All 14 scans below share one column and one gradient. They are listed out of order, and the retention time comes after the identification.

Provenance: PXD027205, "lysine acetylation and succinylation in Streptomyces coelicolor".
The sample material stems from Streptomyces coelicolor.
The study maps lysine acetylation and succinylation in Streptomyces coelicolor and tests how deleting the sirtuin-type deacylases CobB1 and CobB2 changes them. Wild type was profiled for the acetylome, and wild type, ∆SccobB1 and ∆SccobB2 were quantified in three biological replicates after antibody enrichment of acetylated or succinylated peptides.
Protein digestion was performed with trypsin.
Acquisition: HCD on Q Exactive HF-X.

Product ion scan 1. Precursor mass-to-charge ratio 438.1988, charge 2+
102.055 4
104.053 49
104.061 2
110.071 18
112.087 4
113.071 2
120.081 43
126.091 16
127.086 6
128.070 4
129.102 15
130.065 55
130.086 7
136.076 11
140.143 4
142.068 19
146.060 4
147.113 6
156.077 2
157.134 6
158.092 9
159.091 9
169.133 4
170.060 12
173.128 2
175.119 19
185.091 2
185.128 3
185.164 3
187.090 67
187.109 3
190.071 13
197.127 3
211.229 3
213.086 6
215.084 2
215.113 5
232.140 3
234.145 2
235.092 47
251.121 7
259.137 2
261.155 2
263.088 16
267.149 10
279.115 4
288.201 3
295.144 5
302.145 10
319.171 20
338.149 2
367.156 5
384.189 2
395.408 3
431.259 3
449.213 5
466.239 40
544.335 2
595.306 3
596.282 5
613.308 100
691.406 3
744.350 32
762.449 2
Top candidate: MMFFSGR (confidence 0.99)
Ion assignments:
104.053 M immonium
112.087 R-NH3 immonium
120.081 F immonium
158.092 y1-NH3
175.119 y1
215.113 y2-NH3
232.140 y2
235.092 a2
251.121 int MF-CO
263.088 b2
267.149 int FF-CO
279.115 int MF
295.144 int FF
302.145 y3-NH3
319.171 y3
449.213 y4-NH3
466.239 y4
596.282 y5-NH3
613.308 y5
744.350 y6
Retention time: 23.5 min

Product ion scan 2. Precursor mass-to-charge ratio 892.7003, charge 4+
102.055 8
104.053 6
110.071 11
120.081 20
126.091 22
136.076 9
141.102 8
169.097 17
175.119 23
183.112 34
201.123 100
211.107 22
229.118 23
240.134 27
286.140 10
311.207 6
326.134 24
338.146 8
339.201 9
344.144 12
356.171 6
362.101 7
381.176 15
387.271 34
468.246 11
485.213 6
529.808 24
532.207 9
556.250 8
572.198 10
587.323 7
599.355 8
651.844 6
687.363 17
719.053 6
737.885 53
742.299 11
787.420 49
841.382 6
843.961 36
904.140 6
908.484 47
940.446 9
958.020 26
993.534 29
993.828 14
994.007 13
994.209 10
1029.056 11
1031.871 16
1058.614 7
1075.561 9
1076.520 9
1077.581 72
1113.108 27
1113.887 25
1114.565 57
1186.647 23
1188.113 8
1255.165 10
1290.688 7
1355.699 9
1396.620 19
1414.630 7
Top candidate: EVDMDK[Acetyl]VEAHFAPAAVELVTAEDFVGRPDLVR (confidence 0.99)
Ion assignments:
102.055 a1
104.053 M immonium
110.071 H immonium
120.081 F immonium
126.091 K(ac)-NH3 immonium
141.102 int AP-CO
169.097 int AP
175.119 y1
201.123 a2
211.107 b2-H2O
229.118 b2
240.134 int APA
286.140 int DK[Acetyl]
326.134 b3-H2O
338.146 int EAH
339.201 int PAAV
344.144 b3
356.171 int AHF
362.101 int DMD
387.271 y3
468.246 int PAAVE
485.213 int EAHF
529.808 y9^2
532.207 int DMDK[Acetyl]
572.198 b5-H2O
587.323 y10^2
599.355 y5
651.844 y11^2
687.363 y12^2
737.885 y13^2
787.420 y14^2
841.382 b7-H2O
843.961 y15^2
908.484 y16^2
958.020 y17^2
993.534 y18^2
1029.056 y19^2
1031.871 y28^3
1058.614 y9
1075.561 y29^3
1077.581 y20^2
1113.108 y21^2
1113.887 y30^3
1186.647 y22^2
1255.165 y23^2
1290.688 y24^2
1355.699 y12-H2O
1396.620 b12-H2O
1414.630 b12
Retention time: 51.4 min

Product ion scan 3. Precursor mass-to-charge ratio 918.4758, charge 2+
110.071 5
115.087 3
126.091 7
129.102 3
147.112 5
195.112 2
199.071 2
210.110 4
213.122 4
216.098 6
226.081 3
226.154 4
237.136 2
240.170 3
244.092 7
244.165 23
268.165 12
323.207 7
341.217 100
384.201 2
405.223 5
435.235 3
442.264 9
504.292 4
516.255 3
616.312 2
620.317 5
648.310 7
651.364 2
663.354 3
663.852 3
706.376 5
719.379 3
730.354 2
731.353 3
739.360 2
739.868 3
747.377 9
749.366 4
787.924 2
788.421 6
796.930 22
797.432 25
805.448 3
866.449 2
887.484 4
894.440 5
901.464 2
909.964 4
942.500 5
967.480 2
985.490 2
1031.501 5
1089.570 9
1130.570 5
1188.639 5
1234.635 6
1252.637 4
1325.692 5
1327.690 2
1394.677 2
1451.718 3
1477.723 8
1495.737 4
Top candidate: NEPK[Acetyl]HVFHVTYTPPK (confidence 0.99)
Ion assignments:
110.071 H immonium
126.091 K(ac)-NH3 immonium
129.102 y1-H2O
147.112 y1
195.112 int PP
216.098 a2
226.081 b2-H2O
226.154 y2-H2O
237.136 int HV
240.170 int PK[Acetyl]-CO
244.092 b2
244.165 y2
268.165 int PK[Acetyl]
323.207 y3-H2O
341.217 y3
384.201 int HVF
405.223 int PK[Acetyl]H
442.264 y4
504.292 int PK[Acetyl]HV
516.255 b8^2
616.312 b10^2
620.317 a5
648.310 b5
651.364 int PK[Acetyl]HVF
663.354 y11^2
663.852 y11^2 iso1
706.376 y6
719.379 a6
730.354 b6-NH3
739.360 b12-H2O^2
747.377 b6
787.924 y13-H2O^2
788.421 y7-NH3
796.930 y13^2
797.432 y13^2 iso1
805.448 y7
866.449 a7
894.440 b7
909.964 p-NH3^2
942.500 y8
1031.501 b8
1089.570 y9
1130.570 b9
1188.639 y10
1325.692 y11
1394.677 b11
1477.723 b12-H2O
1495.737 b12
Retention time: 13.5 min

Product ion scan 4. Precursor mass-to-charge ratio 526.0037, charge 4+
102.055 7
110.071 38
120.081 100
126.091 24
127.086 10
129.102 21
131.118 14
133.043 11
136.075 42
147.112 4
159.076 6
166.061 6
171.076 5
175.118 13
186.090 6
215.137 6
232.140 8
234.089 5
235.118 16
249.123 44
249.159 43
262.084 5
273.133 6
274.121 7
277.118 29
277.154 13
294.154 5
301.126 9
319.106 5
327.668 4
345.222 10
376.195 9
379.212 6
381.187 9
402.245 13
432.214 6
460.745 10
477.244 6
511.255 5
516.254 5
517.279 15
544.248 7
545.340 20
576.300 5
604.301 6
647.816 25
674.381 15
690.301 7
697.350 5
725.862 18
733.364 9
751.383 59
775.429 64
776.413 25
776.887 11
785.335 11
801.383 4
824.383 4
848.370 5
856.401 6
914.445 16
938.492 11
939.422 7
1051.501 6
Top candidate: FELC[Carbamidomethyl]TGVSGVHYPHDK[Acetyl]GR (confidence 0.99)
Ion assignments:
102.055 E immonium
110.071 H immonium
120.081 F immonium
126.091 K(ac)-NH3 immonium
133.043 C(cam) immonium
136.075 Y immonium
159.076 int TG
175.118 y1
232.140 y2
234.089 int C[Carbamidomethyl]T-CO
235.118 int PH
249.123 a2
262.084 int C[Carbamidomethyl]T
273.133 int HY-CO
274.121 int LC[Carbamidomethyl]
277.118 b2
294.154 int GVH
301.126 int HY
319.106 int C[Carbamidomethyl]TG
327.668 y5^2
376.195 y6^2
381.187 int SGVH
402.245 y3
432.214 y11^3
604.301 y10^2
647.816 y11^2
697.350 y12^2
725.862 y13^2
751.383 y6
856.401 y15^2
914.445 y7
1051.501 y8
Retention time: 18.4 min

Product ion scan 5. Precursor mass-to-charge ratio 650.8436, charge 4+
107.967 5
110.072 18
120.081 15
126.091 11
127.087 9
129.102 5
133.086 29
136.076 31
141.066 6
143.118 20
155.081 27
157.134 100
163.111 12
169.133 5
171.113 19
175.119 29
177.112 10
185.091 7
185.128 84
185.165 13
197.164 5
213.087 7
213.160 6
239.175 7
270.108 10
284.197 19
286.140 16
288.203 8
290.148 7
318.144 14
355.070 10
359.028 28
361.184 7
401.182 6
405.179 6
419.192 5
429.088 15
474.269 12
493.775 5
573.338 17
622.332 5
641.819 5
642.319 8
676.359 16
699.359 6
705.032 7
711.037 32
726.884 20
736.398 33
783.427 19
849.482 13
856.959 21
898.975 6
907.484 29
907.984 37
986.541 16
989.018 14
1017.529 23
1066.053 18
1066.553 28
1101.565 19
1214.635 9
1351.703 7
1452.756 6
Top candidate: ALVADPGYTFLTHIDHLYVLADR (confidence 0.99)
Ion assignments:
110.072 H immonium
120.081 F immonium
127.087 int PG-CO
136.076 Y immonium
143.118 int VA-CO
155.081 int PG
157.134 a2
171.113 int VA
175.119 y1
185.091 int DP-CO
185.128 b2
185.165 int LV-CO
213.087 int DP
213.160 int LV
270.108 int DPG
284.197 b3
286.140 int VAD
290.148 y2
318.144 int PGY
361.184 y3
419.192 int PGYT
474.269 y4
493.775 y8^2
573.338 y5
622.332 b17^3
676.359 y11^2
711.037 y18^3
726.884 y12^2
736.398 y6
783.427 y13^2
849.482 y7
856.959 y14^2
898.975 y15-NH3^2
907.484 y15^2
907.984 y15^2 iso1
986.541 y8
989.018 y16^2
1017.529 y17^2
1066.053 y18^2
1066.553 y18^2 iso1
1101.565 y9
1351.703 y11
1452.756 y12
Retention time: 49.0 min

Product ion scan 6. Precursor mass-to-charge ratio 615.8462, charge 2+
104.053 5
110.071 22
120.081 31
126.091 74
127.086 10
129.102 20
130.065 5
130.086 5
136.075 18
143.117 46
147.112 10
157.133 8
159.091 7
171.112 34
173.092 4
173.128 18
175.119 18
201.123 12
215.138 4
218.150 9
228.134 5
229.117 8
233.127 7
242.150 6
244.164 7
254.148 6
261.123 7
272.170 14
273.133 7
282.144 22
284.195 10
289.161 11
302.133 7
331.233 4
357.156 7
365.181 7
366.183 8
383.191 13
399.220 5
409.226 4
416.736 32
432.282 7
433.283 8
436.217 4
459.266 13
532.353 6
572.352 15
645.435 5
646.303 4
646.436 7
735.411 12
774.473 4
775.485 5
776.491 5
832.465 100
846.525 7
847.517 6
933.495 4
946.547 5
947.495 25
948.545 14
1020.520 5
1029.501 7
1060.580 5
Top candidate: GLLDPYLK[Acetyl]GGR (confidence 0.99)
Ion assignments:
126.091 K(ac)-NH3 immonium
136.075 Y immonium
143.117 a2
171.112 b2
175.119 y1
201.123 int LD-CO
228.134 int K[Acetyl]G
229.117 int LD
233.127 int PY-CO
261.123 int PY
284.195 b3
289.161 y3
399.220 b4
416.736 y7^2
459.266 y4
572.352 y5
735.411 y6
832.465 y7
947.495 y8
1060.580 y9
Retention time: 29.9 min

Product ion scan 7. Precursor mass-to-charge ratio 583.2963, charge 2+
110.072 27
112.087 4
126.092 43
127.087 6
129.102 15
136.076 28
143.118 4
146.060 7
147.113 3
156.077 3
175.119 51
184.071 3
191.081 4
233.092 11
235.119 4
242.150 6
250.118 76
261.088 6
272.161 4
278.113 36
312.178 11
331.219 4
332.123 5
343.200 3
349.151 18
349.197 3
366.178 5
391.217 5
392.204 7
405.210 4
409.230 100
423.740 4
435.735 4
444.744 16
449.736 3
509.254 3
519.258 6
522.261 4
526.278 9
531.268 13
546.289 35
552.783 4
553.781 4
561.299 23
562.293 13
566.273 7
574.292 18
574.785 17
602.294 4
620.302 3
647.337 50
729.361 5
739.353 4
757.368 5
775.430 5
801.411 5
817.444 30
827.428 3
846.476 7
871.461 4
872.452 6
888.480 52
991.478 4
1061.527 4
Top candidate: NYAK[Acetyl]THPHR (confidence 0.99)
Ion assignments:
110.072 H immonium
112.087 R-NH3 immonium
126.092 K(ac)-NH3 immonium
136.076 Y immonium
143.118 K(ac) immonium
175.119 y1
235.119 int HP
242.150 int AK[Acetyl]
250.118 a2
261.088 b2-NH3
272.161 int K[Acetyl]T
278.113 b2
312.178 y2
332.123 b3-NH3
343.200 int AK[Acetyl]T
349.151 b3
391.217 y3-H2O
392.204 y3-NH3
405.210 int YAK[Acetyl]
409.230 y3
435.735 y7-H2O^2
444.744 y7^2
519.258 b4
526.278 y8^2
546.289 y4
574.292 p-H2O^2
574.785 p-NH3^2
602.294 b5-H2O
620.302 b5
647.337 y5
739.353 b6-H2O
757.368 b6
817.444 y6
871.461 y7-NH3
888.480 y7
991.478 b8
Retention time: 4.6 min

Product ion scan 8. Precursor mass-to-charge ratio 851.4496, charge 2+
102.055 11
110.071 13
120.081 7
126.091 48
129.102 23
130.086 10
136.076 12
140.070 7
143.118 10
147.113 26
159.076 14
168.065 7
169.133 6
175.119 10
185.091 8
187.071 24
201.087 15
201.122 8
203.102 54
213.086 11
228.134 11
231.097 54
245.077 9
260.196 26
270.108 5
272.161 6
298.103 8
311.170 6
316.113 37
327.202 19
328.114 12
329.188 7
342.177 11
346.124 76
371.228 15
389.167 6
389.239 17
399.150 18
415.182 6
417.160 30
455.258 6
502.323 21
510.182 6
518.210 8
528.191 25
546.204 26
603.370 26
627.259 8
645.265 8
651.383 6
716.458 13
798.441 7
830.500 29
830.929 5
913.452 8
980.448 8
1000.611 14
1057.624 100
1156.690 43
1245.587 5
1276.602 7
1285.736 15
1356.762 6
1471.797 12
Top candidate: TEDAEVGK[Acetyl]NLTLELK (confidence 0.99)
Ion assignments:
102.055 E immonium
126.091 K(ac)-NH3 immonium
129.102 y1-H2O
130.086 y1-NH3
143.118 K(ac) immonium
147.113 y1
159.076 int DA-CO
187.071 int DA
201.087 int AE
203.102 a2
213.086 b2-H2O
228.134 int GK[Acetyl]
231.097 b2
245.077 int ED
260.196 y2
298.103 int EDA-H2O
316.113 int EDA
327.202 int VGK[Acetyl]
328.114 b3-H2O
342.177 int GK[Acetyl]N
346.124 b3
371.228 y3-H2O
389.167 a4
389.239 y3
399.150 b4-H2O
415.182 int DAEV
417.160 b4
455.258 int GK[Acetyl]NL
502.323 y4
518.210 a5
528.191 b5-H2O
546.204 b5
603.370 y5
627.259 b6-H2O
645.265 b6
716.458 y6
830.500 y7
1000.611 y8
1057.624 y9
1156.690 y10
1285.736 y11
1356.762 y12
1471.797 y13
Retention time: 28.9 min

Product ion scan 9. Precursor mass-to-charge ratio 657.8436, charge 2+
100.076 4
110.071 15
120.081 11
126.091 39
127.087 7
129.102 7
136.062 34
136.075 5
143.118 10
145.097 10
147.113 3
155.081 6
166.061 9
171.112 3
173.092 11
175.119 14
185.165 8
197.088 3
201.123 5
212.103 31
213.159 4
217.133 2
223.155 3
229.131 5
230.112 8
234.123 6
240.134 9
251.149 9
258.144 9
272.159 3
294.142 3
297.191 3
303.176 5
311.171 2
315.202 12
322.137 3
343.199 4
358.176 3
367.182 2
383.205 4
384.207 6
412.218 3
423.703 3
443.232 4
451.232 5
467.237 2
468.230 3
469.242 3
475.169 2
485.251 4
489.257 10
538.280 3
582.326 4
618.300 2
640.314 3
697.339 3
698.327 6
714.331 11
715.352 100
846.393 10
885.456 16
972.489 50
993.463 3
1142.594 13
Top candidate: ATGLSK[Acetyl]PEWQR (confidence 0.99)
Ion assignments:
126.091 K(ac)-NH3 immonium
143.118 K(ac) immonium
145.097 a2
155.081 b2-H2O
171.112 int GL
173.092 b2
175.119 y1
201.123 int LS
212.103 b3-H2O
230.112 b3
240.134 int SK[Acetyl]-H2O
258.144 int SK[Acetyl]
272.159 int TGL
303.176 y2
315.202 a4
343.199 b4
358.176 y5^2
412.218 b5-H2O
443.232 y6^2
489.257 y3
582.326 b6-H2O
618.300 y4
697.339 y5-H2O
698.327 y5-NH3
715.352 y5
885.456 y6
972.489 y7
1142.594 y9
Retention time: 16.5 min

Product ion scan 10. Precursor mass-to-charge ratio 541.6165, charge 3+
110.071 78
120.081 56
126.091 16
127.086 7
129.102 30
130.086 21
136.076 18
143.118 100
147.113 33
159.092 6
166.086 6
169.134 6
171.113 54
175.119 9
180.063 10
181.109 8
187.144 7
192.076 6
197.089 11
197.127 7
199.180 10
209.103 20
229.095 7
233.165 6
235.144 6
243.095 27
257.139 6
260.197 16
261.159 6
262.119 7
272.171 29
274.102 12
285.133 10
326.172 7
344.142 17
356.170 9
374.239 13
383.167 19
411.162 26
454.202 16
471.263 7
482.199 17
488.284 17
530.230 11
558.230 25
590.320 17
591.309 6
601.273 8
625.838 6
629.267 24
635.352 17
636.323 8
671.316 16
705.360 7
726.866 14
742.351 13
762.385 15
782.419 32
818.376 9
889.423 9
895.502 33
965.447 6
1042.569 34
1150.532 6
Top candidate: VASDAHFIFFNNLK (confidence 0.99)
Ion assignments:
110.071 H immonium
120.081 F immonium
129.102 y1-H2O
130.086 y1-NH3
143.118 a2
147.113 y1
171.113 b2
181.109 int AH-CO
209.103 int AH
229.095 int NN
233.165 int FI-CO
257.139 int HF-CO
260.197 y2
261.159 int FI
262.119 int FN
274.102 int ASD
285.133 int HF
356.170 int AHF
374.239 y3
411.162 int SDAH
488.284 y4
590.320 y9^2
625.838 y10^2
635.352 y5
726.866 y12^2
762.385 y13^2
782.419 y6
895.502 y7
1042.569 y8
Retention time: 33.7 min

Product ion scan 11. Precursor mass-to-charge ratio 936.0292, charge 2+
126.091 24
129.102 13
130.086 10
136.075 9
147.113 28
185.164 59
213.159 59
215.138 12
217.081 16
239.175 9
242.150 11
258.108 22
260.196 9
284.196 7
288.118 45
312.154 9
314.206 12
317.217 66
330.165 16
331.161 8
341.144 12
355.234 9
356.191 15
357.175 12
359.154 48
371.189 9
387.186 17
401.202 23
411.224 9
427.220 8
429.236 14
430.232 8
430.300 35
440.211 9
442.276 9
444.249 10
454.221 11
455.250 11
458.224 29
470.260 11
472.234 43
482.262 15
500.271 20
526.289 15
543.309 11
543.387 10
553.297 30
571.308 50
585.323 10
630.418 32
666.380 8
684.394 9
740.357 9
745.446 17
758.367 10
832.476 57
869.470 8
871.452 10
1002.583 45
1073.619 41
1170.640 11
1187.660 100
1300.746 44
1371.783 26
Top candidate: VLTDAAINAK[Acetyl]SDSLIGLK (confidence 0.99)
Ion assignments:
126.091 K(ac)-NH3 immonium
129.102 y1-H2O
130.086 y1-NH3
147.113 y1
185.164 a2
213.159 b2
215.138 int LT
217.081 int TD
242.150 int AK[Acetyl]
258.108 int DAA
260.196 y2
284.196 int LIG
288.118 int TDA
312.154 int LTD-H2O
314.206 b3
317.217 y3
330.165 int LTD
356.191 int NAK[Acetyl]
359.154 int TDAA
401.202 int LTDA
411.224 b4-H2O
429.236 b4
430.300 y4
482.262 b5-H2O
500.271 b5
543.309 a6
543.387 y5
553.297 b6-H2O
571.308 b6
585.323 y11-H2O^2
630.418 y6
666.380 b7-H2O
684.394 b7
745.446 y7
832.476 y8
869.470 b9
1002.583 y9
1073.619 y10
1170.640 y11-NH3
1187.660 y11
1300.746 y12
1371.783 y13
Retention time: 36.4 min

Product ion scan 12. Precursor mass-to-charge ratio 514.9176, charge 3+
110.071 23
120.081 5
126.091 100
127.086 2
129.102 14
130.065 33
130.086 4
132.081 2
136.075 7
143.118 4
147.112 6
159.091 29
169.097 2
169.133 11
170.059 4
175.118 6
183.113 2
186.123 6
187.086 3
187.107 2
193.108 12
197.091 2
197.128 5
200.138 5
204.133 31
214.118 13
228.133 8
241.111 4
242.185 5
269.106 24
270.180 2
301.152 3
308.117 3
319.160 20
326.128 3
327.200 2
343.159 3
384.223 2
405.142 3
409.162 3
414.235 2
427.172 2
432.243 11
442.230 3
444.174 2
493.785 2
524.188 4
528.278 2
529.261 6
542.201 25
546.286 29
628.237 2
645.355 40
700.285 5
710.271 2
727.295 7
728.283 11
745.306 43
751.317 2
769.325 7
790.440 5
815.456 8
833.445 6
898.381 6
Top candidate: HMGTDWK[Acetyl]VNLDGK (confidence 0.99)
Ion assignments:
110.071 H immonium
126.091 K(ac)-NH3 immonium
129.102 y1-H2O
130.086 y1-NH3
143.118 K(ac) immonium
147.112 y1
159.091 W immonium
186.123 y2-H2O
187.107 y2-NH3
200.138 int NL-CO
204.133 y2
214.118 int VN
228.133 int NL
241.111 a2
242.185 int K[Acetyl]V-CO
269.106 b2
270.180 int K[Acetyl]V
301.152 y3-H2O
308.117 b3-H2O
319.160 y3
326.128 b3
327.200 int VNL
343.159 int NLD
384.223 int K[Acetyl]VN
405.142 int MGTD
409.162 b4-H2O
414.235 y4-H2O
427.172 b4
432.243 y4
442.230 int VNLD
524.188 b5-H2O
528.278 y5-H2O
529.261 y5-NH3
542.201 b5
546.286 y5
645.355 y6
700.285 a6
710.271 b6-H2O
728.283 b6
815.456 y7
898.381 b7
Retention time: 20.2 min

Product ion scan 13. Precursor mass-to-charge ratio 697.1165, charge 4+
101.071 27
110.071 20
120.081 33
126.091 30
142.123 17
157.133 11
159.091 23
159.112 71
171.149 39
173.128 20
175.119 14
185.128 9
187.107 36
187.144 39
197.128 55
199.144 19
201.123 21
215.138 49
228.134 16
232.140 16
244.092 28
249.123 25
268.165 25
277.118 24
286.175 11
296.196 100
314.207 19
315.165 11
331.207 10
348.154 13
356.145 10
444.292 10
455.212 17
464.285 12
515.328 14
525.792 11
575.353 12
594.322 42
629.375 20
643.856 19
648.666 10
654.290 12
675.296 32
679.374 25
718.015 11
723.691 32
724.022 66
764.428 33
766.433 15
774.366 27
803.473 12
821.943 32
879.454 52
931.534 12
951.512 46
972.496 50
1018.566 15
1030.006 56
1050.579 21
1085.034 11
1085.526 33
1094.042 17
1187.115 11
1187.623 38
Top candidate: LTVVSVQDWDDK[Acetyl]AVHVGQHNALVGR (confidence 0.99)
Ion assignments:
101.071 Q immonium
110.071 H immonium
126.091 K(ac)-NH3 immonium
157.133 int AL-CO
159.091 W immonium
159.112 int VS-CO
171.149 int VV-CO
173.128 int TV-CO
175.119 y1
185.128 int AL
187.107 int VS
187.144 a2
197.128 b2-H2O
199.144 int VV
201.123 int TV
215.138 b2
228.134 int VQ
232.140 y2
244.092 int QD
268.165 int VVS-H2O
286.175 int VVS
296.196 b3-H2O
314.207 b3
315.165 int SVQ
331.207 y3
444.292 y4
515.328 y5
525.792 y10^2
594.322 y11^2
629.375 y6
643.856 y12^2
648.666 y17^3
679.374 y13^2
764.428 y14^2
766.433 y7
821.943 y15^2
879.454 y16^2
951.512 y9
972.496 y17^2
1030.006 y18^2
1050.579 y10
1085.034 y19-H2O^2
1085.526 y19-NH3^2
1094.042 y19^2
Retention time: 32.5 min

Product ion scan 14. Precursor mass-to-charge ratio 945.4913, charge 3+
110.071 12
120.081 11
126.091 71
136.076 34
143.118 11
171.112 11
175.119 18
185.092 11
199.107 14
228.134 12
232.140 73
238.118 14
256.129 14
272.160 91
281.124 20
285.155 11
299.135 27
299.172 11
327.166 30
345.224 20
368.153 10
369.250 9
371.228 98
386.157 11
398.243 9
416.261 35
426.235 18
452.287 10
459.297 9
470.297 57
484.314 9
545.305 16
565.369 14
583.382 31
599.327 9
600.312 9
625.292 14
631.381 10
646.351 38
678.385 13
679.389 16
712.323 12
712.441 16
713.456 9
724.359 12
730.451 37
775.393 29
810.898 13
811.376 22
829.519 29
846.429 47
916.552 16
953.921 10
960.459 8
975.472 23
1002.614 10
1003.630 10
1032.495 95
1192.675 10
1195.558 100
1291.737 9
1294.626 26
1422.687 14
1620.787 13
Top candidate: TK[Acetyl]VVLFVSPSNPTGAVYGEAETEAIGR (confidence 0.99)
Ion assignments:
120.081 F immonium
126.091 K(ac)-NH3 immonium
136.076 Y immonium
143.118 K(ac) immonium
171.112 int AV
175.119 y1
185.092 int SP
199.107 int PT
228.134 int GAV
232.140 y2
238.118 int PTG-H2O
256.129 int PTG
272.160 b2
281.124 int PSN-H2O
299.135 int PSN
327.166 int PTGA
345.224 y3
369.250 int K[Acetyl]VV
371.228 b3
416.261 y4
426.235 int PTGAV
452.287 b4-H2O
459.297 int VVLF
470.297 b4
545.305 y5
565.369 b5-H2O
583.382 b5
599.327 b11-NH3^2
646.351 y6
712.441 b6-H2O
730.451 b6
775.393 y7
810.898 y16^2
829.519 b7
846.429 y8
916.552 b8
975.472 y9
1032.495 y10
1195.558 y11
1294.626 y12
1422.687 y14
1620.787 y16
Retention time: 41.7 min